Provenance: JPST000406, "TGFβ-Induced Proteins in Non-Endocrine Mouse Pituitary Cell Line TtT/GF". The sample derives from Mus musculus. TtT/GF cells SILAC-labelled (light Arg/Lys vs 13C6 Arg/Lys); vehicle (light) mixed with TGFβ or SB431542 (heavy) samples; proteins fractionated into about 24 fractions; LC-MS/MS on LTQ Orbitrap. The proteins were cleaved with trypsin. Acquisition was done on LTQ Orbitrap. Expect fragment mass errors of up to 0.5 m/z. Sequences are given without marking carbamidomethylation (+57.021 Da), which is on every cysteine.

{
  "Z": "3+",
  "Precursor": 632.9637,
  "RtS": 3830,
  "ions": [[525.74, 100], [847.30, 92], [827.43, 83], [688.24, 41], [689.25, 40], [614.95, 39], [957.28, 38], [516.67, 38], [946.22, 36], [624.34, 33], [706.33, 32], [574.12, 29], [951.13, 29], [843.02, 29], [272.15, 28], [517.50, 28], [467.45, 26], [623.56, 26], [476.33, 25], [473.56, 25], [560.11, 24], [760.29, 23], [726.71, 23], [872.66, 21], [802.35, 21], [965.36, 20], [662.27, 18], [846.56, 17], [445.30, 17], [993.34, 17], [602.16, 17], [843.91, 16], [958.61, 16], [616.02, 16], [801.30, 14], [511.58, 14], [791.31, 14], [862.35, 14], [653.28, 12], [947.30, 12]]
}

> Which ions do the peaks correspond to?
445.30 (y3) | 473.56 (y7^2) | 476.33 (b9^2) | 516.67 (b10-H2O^2) | 525.74 (b10^2) | 560.11 (b11-H2O^2) | 574.12 (y4) | 653.28 (b12-H2O^2) | 662.27 (b12^2) | 726.71 (b13^2) | 760.29 (y5) | 791.31 (b14^2) | 847.30 (y6) | 872.66 (b15^2) | 946.22 (y7) | 947.30 (y7 isotope) | 951.13 (b9)

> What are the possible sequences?
GHDLNEDGLVSWEEYK(+6.02)
Conf.: very high

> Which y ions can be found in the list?
y3, y4, y5, y6 and y7.

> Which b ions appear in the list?
b9, b10, b12, b13, b14 and b15.